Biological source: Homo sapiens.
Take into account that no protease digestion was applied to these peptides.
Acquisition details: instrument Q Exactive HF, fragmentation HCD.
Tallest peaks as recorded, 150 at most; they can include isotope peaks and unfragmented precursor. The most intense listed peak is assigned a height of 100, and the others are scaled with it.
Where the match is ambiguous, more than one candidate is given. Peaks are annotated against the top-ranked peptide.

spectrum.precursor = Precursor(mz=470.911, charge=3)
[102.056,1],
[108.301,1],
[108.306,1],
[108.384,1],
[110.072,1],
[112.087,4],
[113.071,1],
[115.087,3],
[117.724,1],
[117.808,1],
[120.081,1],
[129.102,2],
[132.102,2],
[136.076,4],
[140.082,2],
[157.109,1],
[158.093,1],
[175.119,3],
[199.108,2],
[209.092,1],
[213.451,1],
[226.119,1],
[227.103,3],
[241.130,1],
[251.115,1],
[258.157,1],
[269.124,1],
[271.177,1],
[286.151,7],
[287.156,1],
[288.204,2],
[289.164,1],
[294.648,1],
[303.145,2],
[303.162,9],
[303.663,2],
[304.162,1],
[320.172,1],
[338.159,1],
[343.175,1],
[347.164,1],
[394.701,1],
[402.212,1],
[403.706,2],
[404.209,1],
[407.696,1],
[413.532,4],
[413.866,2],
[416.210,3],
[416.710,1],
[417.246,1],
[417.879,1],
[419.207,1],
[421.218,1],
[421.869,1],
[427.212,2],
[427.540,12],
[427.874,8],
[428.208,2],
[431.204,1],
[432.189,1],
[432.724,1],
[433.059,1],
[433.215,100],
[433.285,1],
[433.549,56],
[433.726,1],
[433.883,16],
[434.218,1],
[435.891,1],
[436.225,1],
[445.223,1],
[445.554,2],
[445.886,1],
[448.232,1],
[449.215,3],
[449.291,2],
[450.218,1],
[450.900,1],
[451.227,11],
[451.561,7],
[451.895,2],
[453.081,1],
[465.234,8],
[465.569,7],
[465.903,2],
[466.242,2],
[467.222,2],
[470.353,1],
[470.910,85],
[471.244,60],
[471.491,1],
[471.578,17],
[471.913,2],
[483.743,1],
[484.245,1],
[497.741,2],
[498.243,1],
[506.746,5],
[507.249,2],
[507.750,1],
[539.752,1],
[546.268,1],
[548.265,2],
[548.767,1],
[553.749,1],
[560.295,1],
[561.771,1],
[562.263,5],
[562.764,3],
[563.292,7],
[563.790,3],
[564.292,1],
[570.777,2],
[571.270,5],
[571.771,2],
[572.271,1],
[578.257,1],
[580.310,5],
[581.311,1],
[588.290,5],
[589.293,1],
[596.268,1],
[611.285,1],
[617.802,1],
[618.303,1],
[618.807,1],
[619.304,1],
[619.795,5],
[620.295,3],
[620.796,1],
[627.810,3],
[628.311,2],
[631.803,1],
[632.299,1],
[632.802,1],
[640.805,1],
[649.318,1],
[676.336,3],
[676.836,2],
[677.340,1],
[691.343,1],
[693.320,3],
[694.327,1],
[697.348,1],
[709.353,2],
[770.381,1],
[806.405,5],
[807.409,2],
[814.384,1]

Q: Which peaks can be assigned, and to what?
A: 132.102: y1 +L; 288.204: y2 +R; 417.246: y3 +E; 580.310: y4 +Y; 709.353: y5 +E; 806.405: y6 +P; 403.706: y6 2+; 563.292: y8 2+ +YR; 627.810: y9 2+ +E; 286.151: b2 +RE; 449.215: b3 +Y; 303.162: b4 2+ +R; 416.210: b6 2+ +PE; 497.741: b7 2+ +Y; 562.263: b8 2+ +E; 271.177: y2-NH3; 691.343: y5-H2O; 394.701: y6-H2O 2+; 269.124: b2-NH3; 431.204: b3-H2O; 432.189: b3-NH3; 588.290: b4-NH3; 294.648: b4-NH3 2+; 343.175: b5-NH3 2+; 814.384: b6-NH3; 407.696: b6-NH3 2+; 553.749: b8-NH3 2+; 631.803: b9-NH3 2+; 258.157: a2; 421.218: a3; 465.234: p-NH3 3+; 470.910: p 3+; 546.268: int EYRP; 578.257: int EYER; 102.056: E immonium; 112.087: R-NH3 immonium; 136.076: Y immonium; 287.156: b2 isotope; 303.663: b4 2+ isotope; 304.162: b4 2+ 2nd isotope; 404.209: y6 2+ isotope; 416.710: b6 2+ isotope; 450.218: b3 isotope; 465.569: p-NH3 3+ isotope; 465.903: p-NH3 3+ 2nd isotope; 466.242: p-NH3 3+ 3rd isotope; 471.244: p 3+ isotope; 471.578: p 3+ 2nd isotope; 471.913: p 3+ 3rd isotope; 498.243: b7 2+ isotope; 562.764: b8 2+ isotope; 563.790: y8 2+ isotope; 564.292: y8 2+ 2nd isotope; 581.311: y4 isotope; 589.293: b4-NH3 isotope; 628.311: y9 2+ isotope; 632.299: b9-NH3 2+ isotope; 632.802: b9-NH3 2+ 2nd isotope; 807.409: y6 isotope

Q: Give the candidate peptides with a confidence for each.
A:
* REYRPEYERL (prob. 99%)

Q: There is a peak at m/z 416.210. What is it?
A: mz=416.210; ion=b6 2+; description=the first 6 residues (REYRPE), charge 2+

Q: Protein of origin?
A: GPN-loop GTPase 1 (GPN1, Q9HCN4), residues 267 to 276.